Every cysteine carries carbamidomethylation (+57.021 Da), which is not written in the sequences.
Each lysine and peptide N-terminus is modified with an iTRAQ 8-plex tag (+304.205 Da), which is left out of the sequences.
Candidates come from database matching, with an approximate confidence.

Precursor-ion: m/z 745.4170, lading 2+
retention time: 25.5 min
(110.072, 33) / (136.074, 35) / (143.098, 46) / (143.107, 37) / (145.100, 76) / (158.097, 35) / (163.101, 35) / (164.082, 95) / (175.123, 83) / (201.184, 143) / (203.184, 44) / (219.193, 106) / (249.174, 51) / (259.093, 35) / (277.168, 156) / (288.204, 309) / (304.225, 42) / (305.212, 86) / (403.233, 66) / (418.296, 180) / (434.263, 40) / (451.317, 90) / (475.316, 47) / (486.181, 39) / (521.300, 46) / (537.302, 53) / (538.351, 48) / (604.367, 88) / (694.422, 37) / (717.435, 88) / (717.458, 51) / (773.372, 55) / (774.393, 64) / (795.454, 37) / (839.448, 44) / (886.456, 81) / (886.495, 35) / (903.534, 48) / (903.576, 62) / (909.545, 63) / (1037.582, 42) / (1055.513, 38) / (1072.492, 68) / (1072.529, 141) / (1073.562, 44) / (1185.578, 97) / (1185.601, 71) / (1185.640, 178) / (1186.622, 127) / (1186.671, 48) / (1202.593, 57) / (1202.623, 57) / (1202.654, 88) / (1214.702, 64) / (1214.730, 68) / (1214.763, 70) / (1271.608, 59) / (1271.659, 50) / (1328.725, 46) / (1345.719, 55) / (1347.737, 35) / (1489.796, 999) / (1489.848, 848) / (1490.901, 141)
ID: LGELPGTDDLR - 99%
Mods: only the fixed ones; Chemical formula: C57[13C]7H108N17[15N]O22; Error: +7.0 ppm; Explained intensity: 20%; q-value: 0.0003; Precursor neutral mass: 1488.819 Da
Peaks accounted for:
  288.204 y2
  305.212 cleaved tag
  403.233 y3
  418.296 b1
  475.316 b2
  604.367 b3
  717.435 b4
  773.372 y7
  886.456 y8
  1055.513 y10-17
  1072.529 y10
  1202.623 b9

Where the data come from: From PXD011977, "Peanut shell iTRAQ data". The sample was obtained from Arachis hypogaea. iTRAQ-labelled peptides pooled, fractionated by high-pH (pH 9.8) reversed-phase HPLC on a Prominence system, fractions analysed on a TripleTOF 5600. Recorded for this sample: run type: fraction series; material: shell; extract: high-pH reversed-phase peptide fraction; itraq channels: mixed treatment conditions. The digest was prepared with trypsin. Instrument: TripleTOF 5600.